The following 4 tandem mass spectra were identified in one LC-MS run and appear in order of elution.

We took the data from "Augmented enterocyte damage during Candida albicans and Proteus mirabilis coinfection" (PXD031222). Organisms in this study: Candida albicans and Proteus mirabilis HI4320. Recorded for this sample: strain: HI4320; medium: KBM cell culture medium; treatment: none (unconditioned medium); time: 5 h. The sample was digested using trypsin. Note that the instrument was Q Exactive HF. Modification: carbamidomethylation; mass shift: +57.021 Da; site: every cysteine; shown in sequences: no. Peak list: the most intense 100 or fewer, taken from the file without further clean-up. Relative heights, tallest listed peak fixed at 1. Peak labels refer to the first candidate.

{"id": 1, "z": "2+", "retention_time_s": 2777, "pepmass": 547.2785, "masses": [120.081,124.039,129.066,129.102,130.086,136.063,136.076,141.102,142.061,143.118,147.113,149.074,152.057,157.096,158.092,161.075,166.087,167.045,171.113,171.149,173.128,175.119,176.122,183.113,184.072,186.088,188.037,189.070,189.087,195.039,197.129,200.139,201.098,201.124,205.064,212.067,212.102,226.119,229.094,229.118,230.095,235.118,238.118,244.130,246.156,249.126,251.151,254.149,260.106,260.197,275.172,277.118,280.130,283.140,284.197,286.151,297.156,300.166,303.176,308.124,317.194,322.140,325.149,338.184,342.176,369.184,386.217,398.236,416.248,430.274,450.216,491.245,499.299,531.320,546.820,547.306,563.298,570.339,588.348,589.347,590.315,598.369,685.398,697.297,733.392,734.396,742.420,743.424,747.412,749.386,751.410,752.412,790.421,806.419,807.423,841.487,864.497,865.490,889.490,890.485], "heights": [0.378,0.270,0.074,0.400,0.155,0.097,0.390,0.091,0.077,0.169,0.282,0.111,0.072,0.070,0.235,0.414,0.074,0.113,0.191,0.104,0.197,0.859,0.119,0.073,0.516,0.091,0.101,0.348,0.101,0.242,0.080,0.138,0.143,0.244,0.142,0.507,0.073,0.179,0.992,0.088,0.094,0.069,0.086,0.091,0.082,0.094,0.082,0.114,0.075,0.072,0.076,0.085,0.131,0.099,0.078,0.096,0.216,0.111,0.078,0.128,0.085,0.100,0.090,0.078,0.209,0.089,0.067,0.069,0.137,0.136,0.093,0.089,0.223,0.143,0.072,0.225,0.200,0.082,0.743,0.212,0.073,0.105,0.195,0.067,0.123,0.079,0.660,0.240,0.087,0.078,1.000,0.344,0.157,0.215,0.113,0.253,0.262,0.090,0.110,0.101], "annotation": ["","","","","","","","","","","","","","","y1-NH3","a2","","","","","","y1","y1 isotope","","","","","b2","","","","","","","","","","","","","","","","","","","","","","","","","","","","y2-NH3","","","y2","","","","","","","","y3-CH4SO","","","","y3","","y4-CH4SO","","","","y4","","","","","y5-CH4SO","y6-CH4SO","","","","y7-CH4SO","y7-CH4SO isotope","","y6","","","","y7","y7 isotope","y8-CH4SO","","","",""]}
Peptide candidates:
- GMVGSVLM(ox)QR (highly likely)
Observed mass: 1092.542 Da

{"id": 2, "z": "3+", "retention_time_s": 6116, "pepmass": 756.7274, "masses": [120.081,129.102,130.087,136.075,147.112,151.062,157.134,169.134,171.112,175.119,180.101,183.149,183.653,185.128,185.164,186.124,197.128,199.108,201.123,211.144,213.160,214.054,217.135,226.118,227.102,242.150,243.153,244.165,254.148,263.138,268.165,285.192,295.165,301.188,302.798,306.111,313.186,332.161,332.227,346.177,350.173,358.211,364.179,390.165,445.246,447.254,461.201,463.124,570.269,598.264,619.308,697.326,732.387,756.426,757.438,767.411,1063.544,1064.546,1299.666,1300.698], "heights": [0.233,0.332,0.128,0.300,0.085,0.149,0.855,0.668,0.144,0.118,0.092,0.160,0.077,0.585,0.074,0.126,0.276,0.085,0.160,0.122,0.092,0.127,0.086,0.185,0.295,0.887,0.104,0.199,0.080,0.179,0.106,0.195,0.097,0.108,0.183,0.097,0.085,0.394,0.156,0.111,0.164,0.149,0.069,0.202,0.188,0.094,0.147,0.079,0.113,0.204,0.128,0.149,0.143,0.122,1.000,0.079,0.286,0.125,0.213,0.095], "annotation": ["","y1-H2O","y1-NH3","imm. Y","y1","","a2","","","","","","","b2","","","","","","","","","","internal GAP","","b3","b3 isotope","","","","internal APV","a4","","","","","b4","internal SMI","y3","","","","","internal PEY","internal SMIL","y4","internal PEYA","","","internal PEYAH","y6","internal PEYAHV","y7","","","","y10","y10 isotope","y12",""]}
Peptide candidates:
- ALGAPVPEYAHVSMILGDDGKK (highly likely)
Observed mass: 2267.160 Da

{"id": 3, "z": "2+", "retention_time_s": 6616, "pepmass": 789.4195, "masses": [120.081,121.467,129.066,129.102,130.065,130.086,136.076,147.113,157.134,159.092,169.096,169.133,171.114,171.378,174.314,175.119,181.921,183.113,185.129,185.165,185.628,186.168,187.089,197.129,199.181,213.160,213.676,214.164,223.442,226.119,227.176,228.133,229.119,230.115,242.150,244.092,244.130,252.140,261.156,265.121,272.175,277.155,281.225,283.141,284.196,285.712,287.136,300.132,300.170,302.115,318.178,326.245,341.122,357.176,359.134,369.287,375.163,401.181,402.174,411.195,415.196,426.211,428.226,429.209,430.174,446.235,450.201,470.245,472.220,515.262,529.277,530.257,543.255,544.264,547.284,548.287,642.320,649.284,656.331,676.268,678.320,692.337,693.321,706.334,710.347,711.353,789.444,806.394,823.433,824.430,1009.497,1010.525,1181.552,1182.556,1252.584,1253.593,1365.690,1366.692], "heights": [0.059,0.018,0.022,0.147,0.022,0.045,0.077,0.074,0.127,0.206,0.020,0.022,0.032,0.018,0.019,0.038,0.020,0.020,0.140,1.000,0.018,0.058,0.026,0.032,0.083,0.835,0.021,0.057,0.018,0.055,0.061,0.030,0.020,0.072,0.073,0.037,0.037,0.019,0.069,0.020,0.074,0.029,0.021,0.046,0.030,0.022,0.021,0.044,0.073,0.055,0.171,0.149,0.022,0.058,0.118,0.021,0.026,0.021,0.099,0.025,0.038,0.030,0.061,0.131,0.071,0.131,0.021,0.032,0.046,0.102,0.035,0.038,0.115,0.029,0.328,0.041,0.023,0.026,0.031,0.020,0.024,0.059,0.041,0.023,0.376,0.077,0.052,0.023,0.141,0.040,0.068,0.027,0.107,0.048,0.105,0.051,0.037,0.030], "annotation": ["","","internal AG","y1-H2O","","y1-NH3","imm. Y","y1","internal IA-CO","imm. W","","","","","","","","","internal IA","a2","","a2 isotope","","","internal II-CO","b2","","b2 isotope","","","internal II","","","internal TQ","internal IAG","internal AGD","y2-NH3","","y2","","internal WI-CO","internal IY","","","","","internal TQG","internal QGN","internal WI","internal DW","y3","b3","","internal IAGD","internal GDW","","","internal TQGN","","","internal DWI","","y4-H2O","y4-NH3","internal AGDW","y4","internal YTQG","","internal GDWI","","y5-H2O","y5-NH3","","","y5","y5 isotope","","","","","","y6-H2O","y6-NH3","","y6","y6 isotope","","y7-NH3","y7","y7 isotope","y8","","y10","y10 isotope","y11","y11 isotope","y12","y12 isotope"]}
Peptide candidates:
- VIIAGDWIYTQGNK (almost certain)
Observed mass: 1576.824 Da

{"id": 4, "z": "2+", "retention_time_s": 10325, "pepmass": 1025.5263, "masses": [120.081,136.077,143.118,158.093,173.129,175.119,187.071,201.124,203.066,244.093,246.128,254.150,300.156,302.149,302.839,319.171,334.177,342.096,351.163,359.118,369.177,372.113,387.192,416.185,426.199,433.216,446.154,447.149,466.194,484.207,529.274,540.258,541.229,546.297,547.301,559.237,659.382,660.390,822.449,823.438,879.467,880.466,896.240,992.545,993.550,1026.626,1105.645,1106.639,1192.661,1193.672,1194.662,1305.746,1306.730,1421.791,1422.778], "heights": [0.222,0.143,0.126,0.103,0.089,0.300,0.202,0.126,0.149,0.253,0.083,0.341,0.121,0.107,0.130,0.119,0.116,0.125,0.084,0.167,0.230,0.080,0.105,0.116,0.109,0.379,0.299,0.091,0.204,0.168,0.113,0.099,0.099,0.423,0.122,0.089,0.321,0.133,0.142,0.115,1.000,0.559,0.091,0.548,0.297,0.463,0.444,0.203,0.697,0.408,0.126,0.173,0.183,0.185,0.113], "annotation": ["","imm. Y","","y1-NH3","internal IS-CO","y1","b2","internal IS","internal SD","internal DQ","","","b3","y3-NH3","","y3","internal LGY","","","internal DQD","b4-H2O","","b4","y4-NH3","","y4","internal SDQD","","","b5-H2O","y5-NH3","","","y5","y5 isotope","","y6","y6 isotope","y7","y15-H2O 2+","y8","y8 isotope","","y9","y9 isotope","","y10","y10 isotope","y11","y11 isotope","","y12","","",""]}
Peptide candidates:
- EGISDQDLSLLGYILNSGR (almost certain)
Observed mass: 2049.038 Da